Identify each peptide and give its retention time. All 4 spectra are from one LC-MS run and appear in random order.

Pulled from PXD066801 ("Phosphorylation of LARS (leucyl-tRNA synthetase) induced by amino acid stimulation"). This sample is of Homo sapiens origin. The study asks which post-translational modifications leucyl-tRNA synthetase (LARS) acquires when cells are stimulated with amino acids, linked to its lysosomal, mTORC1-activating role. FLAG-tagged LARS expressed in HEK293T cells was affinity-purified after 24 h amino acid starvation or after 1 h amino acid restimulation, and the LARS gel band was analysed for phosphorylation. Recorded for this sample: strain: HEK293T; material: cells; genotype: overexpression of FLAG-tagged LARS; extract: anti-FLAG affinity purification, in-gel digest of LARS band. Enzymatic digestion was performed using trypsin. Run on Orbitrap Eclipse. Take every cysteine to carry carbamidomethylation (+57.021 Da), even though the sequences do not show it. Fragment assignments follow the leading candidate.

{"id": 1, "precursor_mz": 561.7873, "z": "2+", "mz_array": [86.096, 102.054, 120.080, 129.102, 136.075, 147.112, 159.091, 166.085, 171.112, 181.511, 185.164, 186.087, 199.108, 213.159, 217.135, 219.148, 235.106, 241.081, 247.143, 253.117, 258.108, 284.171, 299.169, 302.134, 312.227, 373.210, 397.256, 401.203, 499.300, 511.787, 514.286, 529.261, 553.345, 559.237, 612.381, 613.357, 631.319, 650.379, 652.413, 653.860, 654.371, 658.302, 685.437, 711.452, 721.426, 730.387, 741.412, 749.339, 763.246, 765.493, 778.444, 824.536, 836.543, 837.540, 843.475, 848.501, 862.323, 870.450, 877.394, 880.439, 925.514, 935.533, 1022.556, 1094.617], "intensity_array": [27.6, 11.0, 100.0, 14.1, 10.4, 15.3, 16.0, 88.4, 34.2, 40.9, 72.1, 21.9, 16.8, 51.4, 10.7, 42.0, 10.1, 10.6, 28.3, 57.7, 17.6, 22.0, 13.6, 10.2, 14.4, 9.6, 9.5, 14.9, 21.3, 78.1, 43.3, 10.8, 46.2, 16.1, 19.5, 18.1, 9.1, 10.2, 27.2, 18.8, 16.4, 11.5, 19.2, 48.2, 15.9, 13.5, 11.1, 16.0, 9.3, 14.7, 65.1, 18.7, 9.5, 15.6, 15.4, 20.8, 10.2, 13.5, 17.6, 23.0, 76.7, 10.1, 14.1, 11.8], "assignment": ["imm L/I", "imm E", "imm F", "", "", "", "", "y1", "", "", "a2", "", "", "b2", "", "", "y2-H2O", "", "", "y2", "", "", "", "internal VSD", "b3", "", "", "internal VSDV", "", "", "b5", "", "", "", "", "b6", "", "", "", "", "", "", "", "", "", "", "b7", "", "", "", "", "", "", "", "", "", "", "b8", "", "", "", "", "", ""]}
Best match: VIVSDVQESF
Conf.: 99%
Also possible: none in contention
Eluted at 86.0 min

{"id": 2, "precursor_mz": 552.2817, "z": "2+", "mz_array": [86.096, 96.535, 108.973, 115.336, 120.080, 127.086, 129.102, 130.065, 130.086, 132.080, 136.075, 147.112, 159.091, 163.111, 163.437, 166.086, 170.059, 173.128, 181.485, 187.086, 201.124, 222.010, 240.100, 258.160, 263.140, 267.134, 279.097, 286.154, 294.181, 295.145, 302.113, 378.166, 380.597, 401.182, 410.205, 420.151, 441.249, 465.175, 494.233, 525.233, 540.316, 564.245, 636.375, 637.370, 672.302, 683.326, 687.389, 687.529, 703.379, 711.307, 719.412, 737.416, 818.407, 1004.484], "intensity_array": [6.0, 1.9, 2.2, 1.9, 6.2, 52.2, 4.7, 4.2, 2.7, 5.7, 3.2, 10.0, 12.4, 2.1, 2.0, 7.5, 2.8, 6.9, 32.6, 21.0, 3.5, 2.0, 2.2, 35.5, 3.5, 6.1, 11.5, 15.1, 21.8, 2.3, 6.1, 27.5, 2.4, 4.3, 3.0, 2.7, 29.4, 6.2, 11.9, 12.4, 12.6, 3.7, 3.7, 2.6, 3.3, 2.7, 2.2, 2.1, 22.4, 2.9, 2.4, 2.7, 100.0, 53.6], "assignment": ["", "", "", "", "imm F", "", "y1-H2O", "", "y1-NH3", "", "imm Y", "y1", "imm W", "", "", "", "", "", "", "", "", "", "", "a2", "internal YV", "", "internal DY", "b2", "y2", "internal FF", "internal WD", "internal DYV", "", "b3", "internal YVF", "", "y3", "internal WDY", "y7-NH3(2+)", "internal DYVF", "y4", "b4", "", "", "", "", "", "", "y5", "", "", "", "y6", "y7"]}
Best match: VWDYVFFK
Conf.: 99%
Also possible: none in contention
Eluted at 110.8 min

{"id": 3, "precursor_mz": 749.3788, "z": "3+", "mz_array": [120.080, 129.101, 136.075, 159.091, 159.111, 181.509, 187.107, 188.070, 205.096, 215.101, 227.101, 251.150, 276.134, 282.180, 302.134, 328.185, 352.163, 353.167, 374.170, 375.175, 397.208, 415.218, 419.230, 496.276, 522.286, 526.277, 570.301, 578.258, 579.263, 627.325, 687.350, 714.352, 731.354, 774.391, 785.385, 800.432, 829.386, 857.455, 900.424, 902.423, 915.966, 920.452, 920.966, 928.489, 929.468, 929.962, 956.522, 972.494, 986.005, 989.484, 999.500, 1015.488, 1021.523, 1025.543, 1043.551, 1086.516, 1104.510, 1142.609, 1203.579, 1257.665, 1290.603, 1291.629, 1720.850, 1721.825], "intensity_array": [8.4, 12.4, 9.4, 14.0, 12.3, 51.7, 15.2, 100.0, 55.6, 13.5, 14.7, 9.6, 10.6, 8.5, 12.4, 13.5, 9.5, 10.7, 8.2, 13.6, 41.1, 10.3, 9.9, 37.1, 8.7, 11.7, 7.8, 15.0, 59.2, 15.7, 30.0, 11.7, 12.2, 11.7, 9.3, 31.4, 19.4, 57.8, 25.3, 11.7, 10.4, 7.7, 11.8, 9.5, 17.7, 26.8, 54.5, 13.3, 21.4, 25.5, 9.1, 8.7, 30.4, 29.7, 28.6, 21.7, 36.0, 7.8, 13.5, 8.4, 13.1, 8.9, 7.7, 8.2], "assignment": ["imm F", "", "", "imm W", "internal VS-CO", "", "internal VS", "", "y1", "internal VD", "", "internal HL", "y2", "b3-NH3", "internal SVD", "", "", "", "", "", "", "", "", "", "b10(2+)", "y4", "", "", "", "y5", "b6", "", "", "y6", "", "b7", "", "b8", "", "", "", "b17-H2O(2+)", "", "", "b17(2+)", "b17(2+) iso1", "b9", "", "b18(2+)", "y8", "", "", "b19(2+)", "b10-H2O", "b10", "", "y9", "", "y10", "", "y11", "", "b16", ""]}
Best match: KLGCEVLGVSVDSQFTHLAW
Conf.: 99%
Also possible: none in contention
Eluted at 117.7 min

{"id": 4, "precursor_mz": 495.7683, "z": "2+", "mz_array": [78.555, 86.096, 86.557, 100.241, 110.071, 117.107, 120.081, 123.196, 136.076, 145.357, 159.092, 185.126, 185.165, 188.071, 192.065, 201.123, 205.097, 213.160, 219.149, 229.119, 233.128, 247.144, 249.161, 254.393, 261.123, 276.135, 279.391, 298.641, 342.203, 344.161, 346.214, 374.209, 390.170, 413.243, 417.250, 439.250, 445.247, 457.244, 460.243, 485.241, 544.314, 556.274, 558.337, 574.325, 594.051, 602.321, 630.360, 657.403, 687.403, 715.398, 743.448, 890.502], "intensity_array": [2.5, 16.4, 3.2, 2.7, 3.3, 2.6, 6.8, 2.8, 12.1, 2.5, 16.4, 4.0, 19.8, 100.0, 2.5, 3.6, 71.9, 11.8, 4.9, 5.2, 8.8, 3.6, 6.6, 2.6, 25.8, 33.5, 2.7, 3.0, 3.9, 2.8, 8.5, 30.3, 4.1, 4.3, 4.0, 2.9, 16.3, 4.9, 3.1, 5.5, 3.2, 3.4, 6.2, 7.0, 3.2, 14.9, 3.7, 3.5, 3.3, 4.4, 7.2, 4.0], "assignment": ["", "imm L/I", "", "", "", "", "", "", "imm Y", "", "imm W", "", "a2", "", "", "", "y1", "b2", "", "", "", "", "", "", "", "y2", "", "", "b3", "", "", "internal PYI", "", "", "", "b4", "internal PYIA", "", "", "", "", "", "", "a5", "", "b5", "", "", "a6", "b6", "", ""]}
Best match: IVEPYIAW
Conf.: 99%
Also possible: none in contention
Eluted at 119.5 min